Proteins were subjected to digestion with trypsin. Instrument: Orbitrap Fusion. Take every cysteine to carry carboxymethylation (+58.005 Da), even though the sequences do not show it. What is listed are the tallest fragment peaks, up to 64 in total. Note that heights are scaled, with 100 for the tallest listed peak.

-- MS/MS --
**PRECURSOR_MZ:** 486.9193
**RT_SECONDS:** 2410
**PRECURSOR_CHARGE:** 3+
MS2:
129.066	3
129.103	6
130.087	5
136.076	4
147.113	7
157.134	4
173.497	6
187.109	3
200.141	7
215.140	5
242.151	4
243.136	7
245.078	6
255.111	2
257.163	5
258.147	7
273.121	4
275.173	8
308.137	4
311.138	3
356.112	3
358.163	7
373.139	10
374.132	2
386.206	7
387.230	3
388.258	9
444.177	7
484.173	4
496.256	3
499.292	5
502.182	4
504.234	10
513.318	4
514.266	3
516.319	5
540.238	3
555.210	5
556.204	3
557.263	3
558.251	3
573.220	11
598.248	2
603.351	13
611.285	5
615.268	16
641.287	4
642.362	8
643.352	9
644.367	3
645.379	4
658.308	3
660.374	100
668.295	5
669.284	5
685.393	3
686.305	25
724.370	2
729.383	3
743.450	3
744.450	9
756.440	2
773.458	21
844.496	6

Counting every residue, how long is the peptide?
Residue count: 13.

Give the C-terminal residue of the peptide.
K, lysine.

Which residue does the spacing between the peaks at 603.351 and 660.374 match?
Observed 57.023, residue mass 57.021, matched to glycine (G).

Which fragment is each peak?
{"147.113": "y1", "275.173": "y2", "388.258": "y3", "516.319": "y4", "603.351": "y5", "660.374": "y6", "773.458": "y7", "387.230": "y7²⁺", "844.496": "y8", "243.136": "b2", "358.163": "b3", "615.268": "b5", "686.305": "b6", "129.103": "y1-H2O", "130.087": "y1-NH3", "257.163": "y2-H2O", "258.147": "y2-NH3", "499.292": "y4-NH3", "642.362": "y6-H2O", "643.352": "y6-NH3", "668.295": "b6-H2O", "669.284": "b6-NH3", "215.140": "a2", "658.308": "a6", "242.151": "internal QL", "245.078": "internal ED", "255.111": "internal GSQ-H2O", "273.121": "internal GSQ", "373.139": "internal DEQ", "386.206": "internal LGSQ", "444.177": "internal DEQA", "502.182": "internal EDEQ"}

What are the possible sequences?
  IEDEQALGSQLQK (prob. 99%)

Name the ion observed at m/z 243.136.
m/z: 243.136 | Ion: b2 | Description: the first 2 residues (IE), charge 1+

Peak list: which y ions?
y1, y2, y3, y4, y5, y6, y7 and y8.